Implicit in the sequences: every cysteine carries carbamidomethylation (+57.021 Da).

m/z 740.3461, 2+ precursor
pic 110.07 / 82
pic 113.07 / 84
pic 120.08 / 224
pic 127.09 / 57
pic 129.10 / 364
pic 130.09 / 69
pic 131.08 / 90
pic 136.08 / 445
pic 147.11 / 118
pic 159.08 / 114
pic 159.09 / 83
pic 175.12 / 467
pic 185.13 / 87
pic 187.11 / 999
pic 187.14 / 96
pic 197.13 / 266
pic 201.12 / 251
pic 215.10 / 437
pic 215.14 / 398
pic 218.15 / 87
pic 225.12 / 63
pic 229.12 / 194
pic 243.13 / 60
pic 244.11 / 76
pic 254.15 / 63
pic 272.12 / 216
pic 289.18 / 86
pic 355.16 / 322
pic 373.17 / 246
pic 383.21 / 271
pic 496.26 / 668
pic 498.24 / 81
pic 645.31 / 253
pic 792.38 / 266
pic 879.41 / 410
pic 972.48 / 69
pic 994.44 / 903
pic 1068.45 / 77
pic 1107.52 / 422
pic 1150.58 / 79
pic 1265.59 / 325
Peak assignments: 175.12 [y(1) +R] | 383.21 [y(3) +AH] | 498.24 [y(4) +D] | 645.31 [y(5) +F] | 792.38 [y(6) +F] | 879.41 [y(7) +S] | 994.44 [y(8) +D] | 1107.52 [y(9) +I] | 1265.59 [y(11) +GT] | 215.10 [b(2) +DV] | 272.12 [b(3) +G] | 373.17 [b(4) +T] | 355.16 [b(4)-H2O] | 187.11 [a(2)] | 131.08 [internal GT-CO] | 159.08 [internal GT] | 187.14 [internal TI-CO] | 197.13 [internal TI-H2O] | 201.12 [internal ID-CO] | 215.14 [internal TI] | 229.12 [internal ID] | 110.07 [immonium H] | 120.08 [immonium F]
Top hit: DVGTIDSFFDAHR (confident)
Modifications: none
Molecular formula: C65H94N18O22
Calculated monoisotopic mass: 1478.6790 Da
Precursor mass error: -0.9 ppm
Bond coverage: 10 of 12
Measured neutral mass: 1478.678 Da

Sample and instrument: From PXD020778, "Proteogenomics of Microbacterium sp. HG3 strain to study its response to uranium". Organism(s): Microbacterium sp. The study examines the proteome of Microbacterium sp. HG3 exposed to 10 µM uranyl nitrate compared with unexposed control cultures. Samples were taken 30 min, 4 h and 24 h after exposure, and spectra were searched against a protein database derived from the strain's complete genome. Conditions of this sample: strain: HG3. Proteins were proteolysed with trypsin. Run on Q Exactive HF.